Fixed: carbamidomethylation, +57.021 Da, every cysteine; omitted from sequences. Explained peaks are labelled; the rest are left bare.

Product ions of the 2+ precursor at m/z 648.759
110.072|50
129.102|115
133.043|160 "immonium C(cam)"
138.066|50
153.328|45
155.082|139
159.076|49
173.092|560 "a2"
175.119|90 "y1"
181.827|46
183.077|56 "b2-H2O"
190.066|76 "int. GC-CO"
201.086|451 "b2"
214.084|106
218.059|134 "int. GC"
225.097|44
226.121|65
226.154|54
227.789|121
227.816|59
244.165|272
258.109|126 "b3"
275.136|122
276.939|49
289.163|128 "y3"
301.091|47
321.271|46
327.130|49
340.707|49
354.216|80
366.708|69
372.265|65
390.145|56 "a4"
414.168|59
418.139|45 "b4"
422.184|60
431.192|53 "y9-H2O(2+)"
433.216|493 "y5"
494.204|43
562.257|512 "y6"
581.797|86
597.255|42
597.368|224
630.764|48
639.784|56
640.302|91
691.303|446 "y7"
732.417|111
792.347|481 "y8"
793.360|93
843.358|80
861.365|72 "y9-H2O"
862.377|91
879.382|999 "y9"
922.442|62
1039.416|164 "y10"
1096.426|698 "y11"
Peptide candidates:
#1 AEGCSTEEGSGGR [high, 99%]
Elemental formula: C47H77N17O24S
Intensity explained: 66%
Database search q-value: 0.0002
Precursor neutral mass: 1295.503 Da
Order not fixed by the main ion series: A1-E2, G9-S10

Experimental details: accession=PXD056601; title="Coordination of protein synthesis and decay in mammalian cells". Sample species: Mus musculus. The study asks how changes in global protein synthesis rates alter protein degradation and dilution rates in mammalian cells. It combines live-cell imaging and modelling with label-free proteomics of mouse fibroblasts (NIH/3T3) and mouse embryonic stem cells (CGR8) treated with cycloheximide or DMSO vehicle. Proteolysis: trypsin. Instrument and fragmentation method: Orbitrap Exploris 480, HCD.